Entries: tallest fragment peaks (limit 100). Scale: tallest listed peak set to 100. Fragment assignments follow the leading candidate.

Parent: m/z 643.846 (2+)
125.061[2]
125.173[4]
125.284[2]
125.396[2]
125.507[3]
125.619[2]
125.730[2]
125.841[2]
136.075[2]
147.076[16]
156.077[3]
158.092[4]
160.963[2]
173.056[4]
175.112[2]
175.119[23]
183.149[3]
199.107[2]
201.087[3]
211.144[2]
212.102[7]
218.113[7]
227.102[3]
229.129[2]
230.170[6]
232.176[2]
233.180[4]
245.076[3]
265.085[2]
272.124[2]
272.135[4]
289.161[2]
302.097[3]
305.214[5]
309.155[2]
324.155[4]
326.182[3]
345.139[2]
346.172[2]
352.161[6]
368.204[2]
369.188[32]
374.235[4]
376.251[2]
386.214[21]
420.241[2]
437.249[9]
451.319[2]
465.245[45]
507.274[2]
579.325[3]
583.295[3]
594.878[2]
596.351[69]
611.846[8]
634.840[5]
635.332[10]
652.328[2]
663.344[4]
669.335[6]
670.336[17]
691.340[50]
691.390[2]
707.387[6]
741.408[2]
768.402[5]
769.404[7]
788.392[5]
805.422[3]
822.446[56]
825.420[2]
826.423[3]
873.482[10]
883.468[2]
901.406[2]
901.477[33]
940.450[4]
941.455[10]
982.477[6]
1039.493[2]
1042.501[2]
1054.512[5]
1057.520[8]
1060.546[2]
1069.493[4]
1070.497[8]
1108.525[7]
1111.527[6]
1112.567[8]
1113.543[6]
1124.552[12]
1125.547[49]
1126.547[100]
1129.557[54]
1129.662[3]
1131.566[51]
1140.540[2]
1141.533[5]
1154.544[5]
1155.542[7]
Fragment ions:
y1: 175.119
y2: 289.161
y3: 386.214
y5: 596.351
y7: 822.446
b1: 465.245
b3: 691.340
b4: 788.392
b5: 901.477
b7: 1112.567
y1-NH3: 158.092
y2-NH3: 272.135
y3-H2O: 368.204
y3-NH3: 369.188
y5-NH3: 579.325
y6-H2O: 707.387
y7-NH3: 805.422
b5-H2O: 883.468
a1: 437.249
a3: 663.344
a5: 873.482
p-H2O++: 634.840
p-NH3++: 635.332
internal PI-CO: 183.149
internal PE-CO: 199.107
internal PI: 211.144
internal PN: 212.102
internal PE: 227.102
internal PEP: 324.155
whole tag: 305.214
First choice: [TMTpro]-C[Carbamidomethyl]PEPIPNR (0.99)
Modifications: a TMTpro tag on the N-terminus and carbamidomethylation on C1; Formula: C49[13C]7H92N14[15N]2O16S; Calculated mass: 1285.6773 Da; Matched intensity: 45%; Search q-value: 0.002; Observed mass: 1285.677 Da

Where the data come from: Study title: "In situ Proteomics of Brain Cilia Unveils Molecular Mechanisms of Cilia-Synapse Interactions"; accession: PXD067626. The biological source of the sample is Mus musculus. Sample details: extract: streptavidin-enriched biotinylated proteins; fraction: fraction 3. Protein digestion was performed with trypsin. Method used for fragmentation: HCD.